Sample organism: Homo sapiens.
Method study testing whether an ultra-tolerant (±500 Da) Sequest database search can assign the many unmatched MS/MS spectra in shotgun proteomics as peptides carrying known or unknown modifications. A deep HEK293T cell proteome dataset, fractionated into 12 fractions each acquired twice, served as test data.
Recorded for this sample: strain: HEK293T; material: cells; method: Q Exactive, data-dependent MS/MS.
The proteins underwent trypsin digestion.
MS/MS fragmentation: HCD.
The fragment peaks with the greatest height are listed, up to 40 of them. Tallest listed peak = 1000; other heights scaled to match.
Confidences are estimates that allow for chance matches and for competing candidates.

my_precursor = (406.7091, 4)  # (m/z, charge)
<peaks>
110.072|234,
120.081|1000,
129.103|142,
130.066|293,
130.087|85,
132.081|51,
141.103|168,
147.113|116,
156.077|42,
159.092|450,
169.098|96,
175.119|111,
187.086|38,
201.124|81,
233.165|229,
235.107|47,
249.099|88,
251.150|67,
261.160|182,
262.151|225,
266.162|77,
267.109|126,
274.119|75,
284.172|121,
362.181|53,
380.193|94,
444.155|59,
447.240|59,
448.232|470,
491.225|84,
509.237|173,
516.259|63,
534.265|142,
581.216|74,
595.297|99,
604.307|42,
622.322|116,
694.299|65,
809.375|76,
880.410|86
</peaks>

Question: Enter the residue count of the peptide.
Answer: It has 13 residues.

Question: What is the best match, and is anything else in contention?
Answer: FLWSLPAC(+57.02)DHLHK, secure

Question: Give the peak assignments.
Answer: 147.113 (y1) | 284.172 (y2) | 809.375 (y6) | 880.410 (y7) | 261.160 (b2) | 447.240 (b3) | 129.103 (y1-H2O) | 130.087 (y1-NH3) | 266.162 (y2-H2O) | 516.259 (b4-H2O) | 233.165 (a2) | 141.103 (internal-PA-CO) | 169.098 (internal-PA) | 201.124 (internal-SL) | 251.150 (internal-HL) | 274.119 (internal-WS) | 444.155 (internal-PAC(+57.02)D) | 581.216 (internal-PAC(+57.02)DH) | 694.299 (internal-PAC(+57.02)DHL) | 110.072 (immonium H) | 120.081 (immonium F) | 159.092 (immonium W)

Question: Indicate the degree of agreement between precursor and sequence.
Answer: The calculated value is m/z 406.7080, and the resulting error is +2.8 ppm.